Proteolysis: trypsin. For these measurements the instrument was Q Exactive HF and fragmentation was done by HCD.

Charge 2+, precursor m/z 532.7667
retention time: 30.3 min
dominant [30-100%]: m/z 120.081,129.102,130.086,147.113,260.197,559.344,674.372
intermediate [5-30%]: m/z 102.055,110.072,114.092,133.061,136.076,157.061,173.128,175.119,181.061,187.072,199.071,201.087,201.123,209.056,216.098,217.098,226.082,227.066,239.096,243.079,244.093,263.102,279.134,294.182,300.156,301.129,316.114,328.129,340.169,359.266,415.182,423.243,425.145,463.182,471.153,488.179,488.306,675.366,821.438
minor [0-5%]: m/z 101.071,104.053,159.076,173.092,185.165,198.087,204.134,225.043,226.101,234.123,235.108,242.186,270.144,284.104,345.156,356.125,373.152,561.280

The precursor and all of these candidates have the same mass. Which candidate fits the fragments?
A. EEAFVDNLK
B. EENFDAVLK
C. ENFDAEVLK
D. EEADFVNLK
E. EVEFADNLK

Choice C (ENFDAEVLK). Matched b and y ions: 2 for A, 3 for B, 8 for C, 2 for D and 2 for E.

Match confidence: confident
Assigned peaks: 102.055: a1, 120.081: F immonium, 129.102: y1-H2O, 130.086: y1-NH3, 147.113: y1, 159.076: int(DA-CO), 173.092: int(AE-CO), 187.072: int(DA), 201.087: int(AE), 216.098: a2, 226.082: b2-H2O, 227.066: b2-NH3, 235.108: int(FD-CO), 242.186: y2-H2O, 244.093: b2, 260.197: y2, 263.102: int(FD), 300.156: int(AEV), 316.114: int(DAE), 359.266: y3, 373.152: b3-H2O, 415.182: int(DAEV), 463.182: int(FDAE), 488.179: b4-H2O, 488.306: y4, 559.344: y5, 674.372: y6, 821.438: y7